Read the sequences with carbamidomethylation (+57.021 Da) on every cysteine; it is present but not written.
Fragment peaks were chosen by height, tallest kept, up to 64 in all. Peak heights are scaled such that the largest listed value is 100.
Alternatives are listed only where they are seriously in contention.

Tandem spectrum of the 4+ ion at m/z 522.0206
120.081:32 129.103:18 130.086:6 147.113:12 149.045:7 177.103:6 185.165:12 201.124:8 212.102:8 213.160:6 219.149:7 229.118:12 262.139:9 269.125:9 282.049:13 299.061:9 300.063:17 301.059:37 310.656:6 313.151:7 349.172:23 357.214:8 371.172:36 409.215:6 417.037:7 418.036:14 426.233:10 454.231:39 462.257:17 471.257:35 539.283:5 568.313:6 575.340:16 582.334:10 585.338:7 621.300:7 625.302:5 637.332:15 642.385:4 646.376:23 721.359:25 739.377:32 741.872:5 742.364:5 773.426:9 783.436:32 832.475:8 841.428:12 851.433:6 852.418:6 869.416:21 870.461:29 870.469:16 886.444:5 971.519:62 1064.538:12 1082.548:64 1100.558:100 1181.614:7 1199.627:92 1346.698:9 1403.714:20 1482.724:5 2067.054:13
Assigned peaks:
- y1 +K, 147.11
- y2 +D, 262.14
- y3 +S, 349.17
- y4 +I, 462.26
- y5 +I, 575.34
- y6 +A, 646.38
- y7 +H, 783.44
- y8 +S, 870.47
- y9 +T, 971.52
- y10 +E, 1100.56
- y11 +V, 1199.63
- y12 +F, 1346.70
- y13 +G, 1403.71
- b3 +KLD, 357.21
- b4 +N, 471.26
- b5 +P, 568.31
- b7 +NG, 739.38
- b8 +F, 886.44
- y1-H2O, 129.10
- y1-NH3, 130.09
- y10-H2O, 1082.55
- y11-H2O, 1181.61
- b4-NH3, 454.23
- b7-H2O, 721.36
- b8-NH3, 869.42
- int IS, 201.12
- int NP, 212.10
- int LD, 229.12
- int PNG, 269.13
- immonium F, 120.08
Proposed peptides:
1) KLDNPNGFVETSHAIISDK (prob. 99%)
PTMs: none
Formula: C91H145N25O31
Monoisotopic mass: 2084.0538 Da
Precursor error: -0.3 ppm
Intensity explained: 68%
Cleavages seen: 16 of 18
From protein: Protein 4.1 homolog isoform X1 (LOC113494423, A0A7E5VJS5)
Organism: Trichoplusia ni
Residues whose order the peaks leave open: K1-D3

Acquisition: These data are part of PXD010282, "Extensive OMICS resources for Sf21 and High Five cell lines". Species in the dataset: Spodoptera frugiperda and Trichoplusia ni. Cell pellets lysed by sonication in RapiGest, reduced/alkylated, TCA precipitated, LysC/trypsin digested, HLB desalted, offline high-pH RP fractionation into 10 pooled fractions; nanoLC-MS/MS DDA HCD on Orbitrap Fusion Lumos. The sample: strain: High Five; material: cells; extract: tryptic peptides, high pH reversed-phase prefractionated; method: MaxQuant Andromeda peak list, HCD FTMS. Digestion was done with trypsin. These are deconvoluted peaks, so an ion of higher charge, the precursor included, can appear at its 1+ m/z.